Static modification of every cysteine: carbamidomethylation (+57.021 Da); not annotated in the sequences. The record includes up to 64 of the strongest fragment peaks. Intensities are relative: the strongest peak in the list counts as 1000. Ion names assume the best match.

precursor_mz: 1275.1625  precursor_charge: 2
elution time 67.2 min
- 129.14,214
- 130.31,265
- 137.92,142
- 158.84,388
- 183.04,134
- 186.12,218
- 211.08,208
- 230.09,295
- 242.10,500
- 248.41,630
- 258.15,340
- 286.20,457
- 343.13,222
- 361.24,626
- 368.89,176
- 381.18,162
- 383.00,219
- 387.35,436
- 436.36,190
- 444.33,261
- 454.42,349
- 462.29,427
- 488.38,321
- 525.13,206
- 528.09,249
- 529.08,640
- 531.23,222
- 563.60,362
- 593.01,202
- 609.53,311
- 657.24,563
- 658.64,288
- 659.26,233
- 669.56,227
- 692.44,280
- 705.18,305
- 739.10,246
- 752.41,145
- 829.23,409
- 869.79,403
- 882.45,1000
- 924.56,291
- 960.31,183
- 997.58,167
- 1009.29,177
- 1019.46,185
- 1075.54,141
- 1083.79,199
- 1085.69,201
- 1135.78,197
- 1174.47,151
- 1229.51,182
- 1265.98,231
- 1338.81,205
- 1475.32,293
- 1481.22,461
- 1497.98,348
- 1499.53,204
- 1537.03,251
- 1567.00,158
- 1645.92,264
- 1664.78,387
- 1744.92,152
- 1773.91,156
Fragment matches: 248.41 [y2]; 361.24 [y3]; 462.29 [y4]; 563.60 [y5]; 1135.78 [y11]; 882.45 [y17^2]; 242.10 [b2]; 658.64 [b6]; 1229.51 [b11]; 129.14 [y1-H2O]; 130.31 [y1-NH3]; 444.33 [y4-H2O]; 1645.92 [y16-H2O]; 997.58 [b9-H2O]; 343.13 [a3]
First choice: IQEEGTEVELTGKGATEITTTITK (90%)
Modifications: none | Molecular formula: C108H185N27O43 | Theoretical neutral mass: 2548.3120 Da | Mass error: -0.6 ppm | Backbone bonds with an ion: 9 of 23 | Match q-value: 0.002 | Protein match: Alpha-2-macroglobulin (A2M, Q7SIH1) | Species: Bos taurus | Observed mass: 2548.310 Da | Order not fixed by the main ion series: I1-Q2, E3-T6, V8-T11, G12-K13, G14-T19, T23-K24

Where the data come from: This one is from Danio rerio. Embryos dissociated with collagenase I; exosomes isolated from supernatant by ultracentrifugation; GFP-trap enrichment; nanoLC C18 100 min gradient on Orbitrap Fusion, HCD with ion trap MS2. The proteins had been digested by trypsin. Note that the data were acquired on LTQ Orbitrap with HCD fragmentation. MS2 resolution: low (0.5 m/z tolerance).